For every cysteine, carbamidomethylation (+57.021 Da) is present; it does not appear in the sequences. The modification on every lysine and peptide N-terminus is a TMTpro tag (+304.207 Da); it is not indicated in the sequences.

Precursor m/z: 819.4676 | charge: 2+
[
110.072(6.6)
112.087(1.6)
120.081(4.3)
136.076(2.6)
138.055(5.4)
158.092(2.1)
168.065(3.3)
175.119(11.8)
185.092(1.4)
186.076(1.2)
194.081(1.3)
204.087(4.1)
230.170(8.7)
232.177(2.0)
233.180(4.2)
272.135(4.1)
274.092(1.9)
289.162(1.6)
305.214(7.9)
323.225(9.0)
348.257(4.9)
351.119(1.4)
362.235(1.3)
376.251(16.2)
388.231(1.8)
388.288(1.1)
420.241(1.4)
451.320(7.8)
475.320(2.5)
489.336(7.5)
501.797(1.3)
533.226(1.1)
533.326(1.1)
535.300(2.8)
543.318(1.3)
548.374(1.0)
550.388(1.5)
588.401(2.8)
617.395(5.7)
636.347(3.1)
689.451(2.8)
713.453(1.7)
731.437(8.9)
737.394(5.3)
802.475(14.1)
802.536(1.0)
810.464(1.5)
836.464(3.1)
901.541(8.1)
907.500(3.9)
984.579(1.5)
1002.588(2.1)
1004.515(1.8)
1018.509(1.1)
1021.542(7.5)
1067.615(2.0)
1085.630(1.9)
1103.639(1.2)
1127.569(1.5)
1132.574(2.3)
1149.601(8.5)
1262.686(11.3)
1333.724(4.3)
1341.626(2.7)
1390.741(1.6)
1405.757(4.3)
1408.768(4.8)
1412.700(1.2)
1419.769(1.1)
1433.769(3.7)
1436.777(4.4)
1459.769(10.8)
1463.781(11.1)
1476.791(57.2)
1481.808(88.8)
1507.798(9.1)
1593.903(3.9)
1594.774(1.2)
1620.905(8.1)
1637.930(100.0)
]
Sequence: ALQNAVTTFVNR (prob. 0.99)
Calculated mass: 1636.9221 Da
Mass error: -0.9 ppm
Share of listed intensity explained: 46%
Bonds covered: 11 of 11
Protein: Hepatocyte growth factor-regulated tyrosine kinase substrate (HGS, A0A9F2NWG1)
Protein positions: 391-402
Species: Python bivittatus
Neutral mass: 1636.921 Da
Order taken from the database: none
What each peak is: 1637.930 -> prec, 376.251 -> b1, 802.475 -> b5, 175.119 -> y1, 1262.686 -> y11, 731.437 -> b4, 1149.601 -> y10, 901.541 -> b6, 305.214 -> intact tag, 1021.542 -> y9, 489.336 -> b2, 617.395 -> b3, 737.394 -> y6, 348.257 -> a1, 120.081 -> Imm-F, 272.135 -> y2-NH3, 907.500 -> y8, 836.464 -> y7, 636.347 -> y5, 535.300 -> y4, 1132.574 -> y10-NH3, 158.092 -> y1-NH3, 1002.588 -> b7, 1085.630 -> b8-H2O, 388.231 -> y3, 1004.515 -> y9-NH3, 289.162 -> y2, 112.087 -> Imm-R-NH3, 810.464 -> prec-H2O 2+, 984.579 -> b7-H2O, 1103.639 -> b8

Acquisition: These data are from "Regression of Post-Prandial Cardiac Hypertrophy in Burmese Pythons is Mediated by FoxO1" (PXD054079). This sample is of Python bivittatus origin. Experimental condition: material: heart ventricle tissue; mixed: pooled feeding timepoints (TMT multiplex). Proteolysis: trypsin. Instrument = Q Exactive HF-X. Where isotope peaks gave a fragment's charge, it was converted to its singly charged m/z.